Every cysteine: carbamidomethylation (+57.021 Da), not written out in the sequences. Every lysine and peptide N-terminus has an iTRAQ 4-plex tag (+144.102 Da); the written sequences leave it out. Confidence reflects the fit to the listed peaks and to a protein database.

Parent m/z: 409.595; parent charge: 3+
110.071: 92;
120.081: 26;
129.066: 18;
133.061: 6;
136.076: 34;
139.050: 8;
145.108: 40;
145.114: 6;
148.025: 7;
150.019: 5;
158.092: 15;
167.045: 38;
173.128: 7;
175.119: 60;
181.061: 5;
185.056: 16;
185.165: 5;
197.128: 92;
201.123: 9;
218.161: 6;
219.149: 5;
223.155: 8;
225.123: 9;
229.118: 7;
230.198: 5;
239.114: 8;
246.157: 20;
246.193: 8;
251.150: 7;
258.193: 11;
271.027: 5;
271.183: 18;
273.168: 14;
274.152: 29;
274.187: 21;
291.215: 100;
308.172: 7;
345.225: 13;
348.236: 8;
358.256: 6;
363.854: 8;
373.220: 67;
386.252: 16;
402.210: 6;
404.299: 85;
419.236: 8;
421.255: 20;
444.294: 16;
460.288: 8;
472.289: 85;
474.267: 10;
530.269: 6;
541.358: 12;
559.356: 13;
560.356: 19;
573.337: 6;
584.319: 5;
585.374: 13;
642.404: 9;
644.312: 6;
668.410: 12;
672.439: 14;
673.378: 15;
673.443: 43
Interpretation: EVVITHLK
Reliability: 99%
Modified residues: only the fixed ones
Monoisotopic mass: 1225.7638 Da
Share of listed intensity explained: 50%
Bond coverage: 7 of 7
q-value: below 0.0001
Source protein: Dynein axonemal heavy chain 1 (Dnah1, E9Q8T7)
Organism: Mus musculus
Neutral mass: 1225.763 Da
Order taken from the database: none
Peaks accounted for: y1 at 291.215; immonium H at 110.071; b3 at 472.289; y2 at 404.299; b2 at 373.220; tag ion at 145.108; b1 at 274.152; y1-17 at 274.187; a1 at 246.157; y3^2+ at 271.183; a3 at 444.294; a2 at 345.225; b4 at 585.374; y3 at 541.358; b5-18 at 668.410; y4 at 642.404; internal-HL-28 at 223.155; internal-TH at 239.114; internal-HL at 251.150

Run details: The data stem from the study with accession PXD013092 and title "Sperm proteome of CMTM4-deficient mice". Biological source: Mus musculus. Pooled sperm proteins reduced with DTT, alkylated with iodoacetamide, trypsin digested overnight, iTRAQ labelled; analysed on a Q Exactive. Recorded for this sample: material: sperm; itraq mix: Cmtm4 knockout and wild type. Proteolysis was carried out with trypsin. Spectra were acquired on Q Exactive.